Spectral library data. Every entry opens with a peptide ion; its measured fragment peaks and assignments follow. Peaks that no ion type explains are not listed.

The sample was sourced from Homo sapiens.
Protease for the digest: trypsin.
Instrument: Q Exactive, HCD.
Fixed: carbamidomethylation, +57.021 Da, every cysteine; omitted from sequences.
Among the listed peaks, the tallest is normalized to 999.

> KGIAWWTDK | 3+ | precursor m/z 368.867
129.102 440 y1-18
130.086 202 y1-17
147.112 272 y1
159.091 999 Imm-W
186.123 41 b2
262.139 186 y2
266.622 74 y4-17^2+
281.197 39 b3-18
299.205 109 b3
363.187 331 y3
531.249 42 y4-18
549.266 152 y4
556.318 92 b5
Probability: 99%

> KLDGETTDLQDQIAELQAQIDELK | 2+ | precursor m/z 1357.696
129.102 316 y1-18
147.112 254 y1
242.149 110 int. LQ
242.185 109 b2
260.196 444 y2
357.212 947 b3
358.162 108 int. IDE
371.228 364 y3-18
389.238 636 y3
504.264 926 y4
543.276 356 b5
617.350 651 y5
626.311 105 b6-18
644.323 285 b6
728.382 142 y6-17
745.401 616 y6
816.443 909 y7
860.396 999 b8
926.483 104 y8-18
927.471 218 y8-17
944.501 665 y8
955.468 105 b9-18
973.477 459 b9
985.487 132 b18^2+
1057.585 689 y9
1084.522 105 b10-17
1101.538 448 b10
1186.629 503 y10
1216.563 799 b11
1228.095 106 b22^2+
1257.666 968 y11
1327.606 113 b12-17
1344.622 243 b12
1348.687 507 precursor-18^2+
1349.159 962 precursor-17^2+
1370.746 246 y12
1440.693 118 b13-17
1457.710 537 b13
1481.789 133 y13-17
1498.808 502 y13
1528.740 307 b14
1613.830 420 y14
1657.795 307 b15
1741.883 211 y15
1770.866 232 b16
1854.967 365 y16
1898.939 183 b17
Probability: 99%